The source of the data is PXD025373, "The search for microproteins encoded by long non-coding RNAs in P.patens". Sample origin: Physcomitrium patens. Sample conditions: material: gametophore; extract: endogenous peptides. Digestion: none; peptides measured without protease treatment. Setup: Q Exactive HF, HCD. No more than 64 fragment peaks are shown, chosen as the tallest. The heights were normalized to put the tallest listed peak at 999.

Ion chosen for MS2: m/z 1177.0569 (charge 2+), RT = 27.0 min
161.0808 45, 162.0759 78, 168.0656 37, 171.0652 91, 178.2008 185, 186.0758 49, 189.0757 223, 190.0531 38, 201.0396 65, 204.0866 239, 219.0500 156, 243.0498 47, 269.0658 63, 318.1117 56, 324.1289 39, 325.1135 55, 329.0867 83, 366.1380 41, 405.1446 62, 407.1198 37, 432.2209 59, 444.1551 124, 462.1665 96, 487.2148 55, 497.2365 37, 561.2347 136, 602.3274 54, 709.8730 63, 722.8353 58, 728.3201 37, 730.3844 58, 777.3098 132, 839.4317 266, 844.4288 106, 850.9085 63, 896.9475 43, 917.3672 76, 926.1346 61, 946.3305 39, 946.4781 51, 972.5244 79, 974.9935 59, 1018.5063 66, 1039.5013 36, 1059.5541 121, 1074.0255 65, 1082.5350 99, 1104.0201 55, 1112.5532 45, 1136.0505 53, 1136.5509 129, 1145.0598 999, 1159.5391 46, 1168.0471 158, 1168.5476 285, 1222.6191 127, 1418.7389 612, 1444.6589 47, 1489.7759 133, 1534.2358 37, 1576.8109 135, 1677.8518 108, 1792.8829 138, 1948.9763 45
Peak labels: y3 (432.2209), y5 (602.3274), y7 (730.3844), y8 (844.4288), y9 (972.5244), y10 (1059.5541), y11 (1222.6191), y13 (1418.7389), y13++ (709.8730), y14 (1489.7759), y15 (1576.8109), y16 (1677.8518), y16++ (839.4317), y17 (1792.8829), y17++ (896.9475), y18++ (946.4781), y19 (1948.9763), y19++ (974.9935), y20++ (1018.5063), y21++ (1082.5350), b1 (190.0531), b2 (318.1117), b3 (405.1446), b4 (462.1665), b5 (561.2347), b7 (777.3098), b20++ (1039.5013), b21++ (1104.0201), y21-NH3++ (1074.0255), b4-H2O (444.1551), b5-CH4SO (497.2365), b9-H2O (917.3672), parent-CH4SO++ (1145.0598), parent-H2O++ (1168.0471), parent-NH3++ (1168.5476)
Plausible peptides:
- [Acetyl]-M[Oxidation]QSGVDTSAPVYSKNGAAVREQ 99%
Modifications: acetylation on the N-terminus and oxidation on M1
Matched intensity: 68%
Bonds covered: 18 of 21
Protein: alanine transaminase (LOC112287353, A0A2K1JYI1)
Protein positions: 1-22
Taxon: Physcomitrium patens
Measured neutral mass: 2352.099 Da